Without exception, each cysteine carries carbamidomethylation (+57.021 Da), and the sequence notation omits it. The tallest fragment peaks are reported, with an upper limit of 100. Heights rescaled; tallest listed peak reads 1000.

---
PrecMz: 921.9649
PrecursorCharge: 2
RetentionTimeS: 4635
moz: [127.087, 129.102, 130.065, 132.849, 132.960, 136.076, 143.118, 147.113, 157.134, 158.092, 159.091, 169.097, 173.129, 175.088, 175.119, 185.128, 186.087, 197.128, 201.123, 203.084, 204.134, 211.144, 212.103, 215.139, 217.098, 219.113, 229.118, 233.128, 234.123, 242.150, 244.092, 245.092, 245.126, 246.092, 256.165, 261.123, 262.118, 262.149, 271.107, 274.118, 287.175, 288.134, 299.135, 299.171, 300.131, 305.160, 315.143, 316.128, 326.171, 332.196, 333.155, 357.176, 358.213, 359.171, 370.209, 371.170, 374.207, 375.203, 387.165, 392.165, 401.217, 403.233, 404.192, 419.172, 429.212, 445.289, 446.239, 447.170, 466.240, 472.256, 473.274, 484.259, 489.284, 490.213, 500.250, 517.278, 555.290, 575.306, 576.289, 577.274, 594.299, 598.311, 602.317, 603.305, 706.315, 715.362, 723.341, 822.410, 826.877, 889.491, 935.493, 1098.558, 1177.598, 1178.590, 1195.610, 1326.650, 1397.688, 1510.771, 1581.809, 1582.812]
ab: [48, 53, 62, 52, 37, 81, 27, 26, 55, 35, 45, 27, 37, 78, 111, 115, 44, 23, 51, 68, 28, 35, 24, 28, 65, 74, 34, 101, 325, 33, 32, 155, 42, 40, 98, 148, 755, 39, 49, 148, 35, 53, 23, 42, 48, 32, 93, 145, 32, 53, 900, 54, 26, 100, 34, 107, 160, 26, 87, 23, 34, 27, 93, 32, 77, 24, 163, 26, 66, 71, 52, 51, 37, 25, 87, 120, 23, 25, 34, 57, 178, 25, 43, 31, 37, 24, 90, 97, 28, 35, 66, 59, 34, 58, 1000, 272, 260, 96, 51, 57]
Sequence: NFALAMPYLVEQGFSR 99%
Molecular formula: C85H127N21O23S
Calculated monoisotopic mass: 1841.9134 Da
Precursor error: +1.0 ppm
From protein: Glycerol-3-phosphate transporter (glpT, P08194)
Taxon: Escherichia coli
Measured neutral mass: 1841.915 Da
Explained peaks: 1195.610 -> y10, 333.155 -> b3, 262.118 -> b2, 234.123 -> a2, 1326.650 -> y11, 1397.688 -> y12, 594.299 -> y5, 446.239 -> b4, 374.207 -> int(PYL), 245.092 -> b2-NH3, 261.123 -> int(PY), 316.128 -> b3-NH3, 517.278 -> b5, 185.128 -> int(AL), 175.119 -> y1, 233.128 -> int(PY-CO), 256.165 -> int(ALA), 822.410 -> y7, 1510.771 -> y13, 315.143 -> b3-H2O, 723.341 -> y6, 500.250 -> b5-NH3, 136.076 -> Y immonium, 175.088 -> int(AM-CO), 429.212 -> b4-NH3, 219.113 -> int(FA), 203.084 -> int(AM), 935.493 -> y8, 466.240 -> y4, 1098.558 -> y9, 1178.590 -> y10-NH3, 1582.812 -> y14 13C, 577.274 -> y5-NH3, 157.134 -> int(AL-CO), 357.176 -> int(VEQ), 332.196 -> int(FAL), 473.274 -> int(PYLV), 201.123 -> int(VE-CO), 1581.809 -> y14, 186.087 -> int(QG), 602.317 -> int(PYLVE), 245.126 -> y2-NH3, 262.149 -> y2, 706.315 -> y6-NH3, 489.284 -> a5, 158.092 -> y1-NH3, 1177.598 -> y10-H2O, 576.289 -> y5-H2O, 229.118 -> int(VE), 305.160 -> a3, 403.233 -> int(FALA), 598.311 -> y10²⁺, 392.165 -> int(MPY)

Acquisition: The sample derives from Escherichia coli. Cleavage enzyme: trypsin. Spectra were recorded on Q Exactive using HCD fragmentation.